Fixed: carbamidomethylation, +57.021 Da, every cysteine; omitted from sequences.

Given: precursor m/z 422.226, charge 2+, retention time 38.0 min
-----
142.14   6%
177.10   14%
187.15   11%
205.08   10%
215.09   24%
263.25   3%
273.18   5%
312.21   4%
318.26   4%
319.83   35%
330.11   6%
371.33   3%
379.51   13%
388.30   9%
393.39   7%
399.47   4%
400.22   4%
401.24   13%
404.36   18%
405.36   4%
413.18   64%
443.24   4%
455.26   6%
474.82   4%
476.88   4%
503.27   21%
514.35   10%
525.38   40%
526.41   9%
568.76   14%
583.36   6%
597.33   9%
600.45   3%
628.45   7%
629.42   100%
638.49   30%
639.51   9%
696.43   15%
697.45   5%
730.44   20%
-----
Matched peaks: [(187.15, "a2"), (215.09, "b2"), (312.21, "b3-H2O"), (330.11, "b3"), (401.24, "y3"), (413.18, "precursor-H2O²⁺"), (443.24, "b4"), (514.35, "y4"), (629.42, "y5"), (730.44, "y6")]
Proposed peptide: ITDLTDR[+10.0083] (98%)
Modifications: a heavy SILAC label on R7; Molecular formula: C28[13C]6H60N6[15N]4O14; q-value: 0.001

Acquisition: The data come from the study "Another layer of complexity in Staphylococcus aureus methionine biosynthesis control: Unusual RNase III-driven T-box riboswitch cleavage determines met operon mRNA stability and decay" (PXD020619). Organism: Staphylococcus aureus subsp. aureus str. Newman. The protease used was trypsin. Fragmentation | CID. Low-resolution MS/MS; allow 0.5 m/z on fragment masses.